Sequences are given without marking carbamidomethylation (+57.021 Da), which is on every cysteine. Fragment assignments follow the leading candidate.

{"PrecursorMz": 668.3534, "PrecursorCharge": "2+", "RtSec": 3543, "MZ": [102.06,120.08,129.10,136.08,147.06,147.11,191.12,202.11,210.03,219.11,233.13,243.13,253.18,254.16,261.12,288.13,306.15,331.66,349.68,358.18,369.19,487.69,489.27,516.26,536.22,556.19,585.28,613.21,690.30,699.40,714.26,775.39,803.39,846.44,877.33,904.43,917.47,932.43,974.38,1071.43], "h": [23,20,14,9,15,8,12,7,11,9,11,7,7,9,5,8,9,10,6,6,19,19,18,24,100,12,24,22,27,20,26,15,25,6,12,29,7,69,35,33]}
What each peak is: 147.11 [y1]; 489.27 [y5]; 699.40 [y7]; 846.44 [y8]; 917.47 [y9]; 219.11 [b2]; 306.15 [b3]; 129.10 [y1-H2O]; 288.13 [b3-H2O]; 191.12 [a2]; 120.08 [Imm-F]
Top hit: AFSLAM(ox)PLPSGTK (confidence 99%)
PTMs: oxidation on M6 | Elemental formula: C60H98N14O18S | Precursor mass error: +1.4 ppm | Intensity explained: 17% | From protein: PsbP C-terminal domain-containing protein (Esi_0038_0085, D8LLZ3) | Protein positions: 128-140 | Precursor neutral mass: 1334.692 Da | Residues the ladder does not order: A1-F2, P7-L8, P9-T12

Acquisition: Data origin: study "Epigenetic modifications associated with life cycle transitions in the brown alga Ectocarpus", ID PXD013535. This one is from Ectocarpus siliculosus. Experimental condition: strain: Ec32; material: histones from isolated nuclei; extract: acid-extracted histones, SDS-PAGE gel band, protease digest. Cleaved with trypsin. Note that the data were acquired on Q Exactive HF-X with HCD fragmentation.